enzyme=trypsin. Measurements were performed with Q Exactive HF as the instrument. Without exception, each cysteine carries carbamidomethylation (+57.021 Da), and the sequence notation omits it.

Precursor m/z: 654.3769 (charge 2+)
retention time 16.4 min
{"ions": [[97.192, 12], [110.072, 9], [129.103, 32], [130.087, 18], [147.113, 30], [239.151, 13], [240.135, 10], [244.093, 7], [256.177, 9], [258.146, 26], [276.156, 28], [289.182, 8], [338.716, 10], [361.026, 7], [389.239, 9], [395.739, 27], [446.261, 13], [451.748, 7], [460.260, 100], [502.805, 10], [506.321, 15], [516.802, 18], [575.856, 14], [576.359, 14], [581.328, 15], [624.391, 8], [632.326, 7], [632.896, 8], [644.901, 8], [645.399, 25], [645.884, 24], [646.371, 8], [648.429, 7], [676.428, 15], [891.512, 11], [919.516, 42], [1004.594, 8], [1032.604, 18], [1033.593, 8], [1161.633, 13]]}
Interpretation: RLVHAVNEIEK 99%
Mods: none; Calculated monoisotopic mass: 1306.7357 Da; Error: +2.7 ppm; Cleavages seen: 7 of 10; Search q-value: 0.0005
Explained peaks: b8++ at 460.260 | b8+ at 919.516 | y1-H2O+ at 129.103 | y1+ at 147.113 | y2+ at 276.156 | b7++ at 395.739 | y2-H2O+ at 258.146 | b9+ at 1032.604 | b9++ at 516.802 | y1-NH3+ at 130.087 | b10++ at 581.328 | b6+ at 676.428 | b4+ at 506.321 | b10+ at 1161.633 | a8+ at 891.512 | b6++ at 338.716 | y3+ at 389.239 | immonium H at 110.072 | b5++ at 289.182 | int NE at 244.093 | y5+ at 632.326 | b8-NH3++ at 451.748 | a6+ at 648.429